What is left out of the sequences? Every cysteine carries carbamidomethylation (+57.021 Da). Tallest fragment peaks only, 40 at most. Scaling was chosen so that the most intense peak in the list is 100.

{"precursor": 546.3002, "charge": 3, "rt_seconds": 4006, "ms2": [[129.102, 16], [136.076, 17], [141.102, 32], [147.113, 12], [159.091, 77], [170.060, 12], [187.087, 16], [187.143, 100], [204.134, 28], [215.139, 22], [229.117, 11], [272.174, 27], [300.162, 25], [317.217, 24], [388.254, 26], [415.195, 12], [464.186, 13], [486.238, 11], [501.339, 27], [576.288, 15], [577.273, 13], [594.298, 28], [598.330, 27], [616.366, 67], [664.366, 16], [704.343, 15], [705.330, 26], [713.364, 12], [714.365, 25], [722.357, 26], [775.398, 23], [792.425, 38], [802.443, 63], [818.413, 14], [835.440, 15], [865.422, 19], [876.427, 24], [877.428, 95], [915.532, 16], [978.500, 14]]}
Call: QNHTLQLWDLALGK [99%]
Formula: C74H117N21O21; Mass error: +3.3 ppm; Bonds covered: 9 of 13; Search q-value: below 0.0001; From protein: EDC4-like protein pdc1 beta-propeller domain-containing protein (SMACR_04128, A0A8S8ZG54); Protein's organism: Sordaria macrospora
Labelled peaks: y1-18 (129.102), y1 (147.113), Imm-W (159.091), int TL-28 (187.143), y2 (204.134), int TL (215.139), int DL (229.117), y3 (317.217), y4 (388.254), int LWD (415.195), b4-17 (464.186), y5 (501.339), b5-18 (576.288), b5-17 (577.273), b5 (594.298), y6 (616.366), b6-18 (704.343), b6-17 (705.330), b6 (722.357), y7 (802.443), b7-17 (818.413), b7 (835.440), y8 (915.532)

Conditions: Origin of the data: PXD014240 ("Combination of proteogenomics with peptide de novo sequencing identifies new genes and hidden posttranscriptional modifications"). Species of origin: Sordaria macrospora. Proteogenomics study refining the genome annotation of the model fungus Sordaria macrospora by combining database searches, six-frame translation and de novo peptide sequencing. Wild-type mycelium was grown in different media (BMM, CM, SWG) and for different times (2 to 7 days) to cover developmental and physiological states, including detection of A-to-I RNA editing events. Experimental condition: strain: R19027 (wild type); genotype: wild type; genome: PRJNA391581; material: mycelium; time: 7 days; medium: BMM liquid medium; method: trypsin digestion, pH 8. Protease for the digest: trypsin.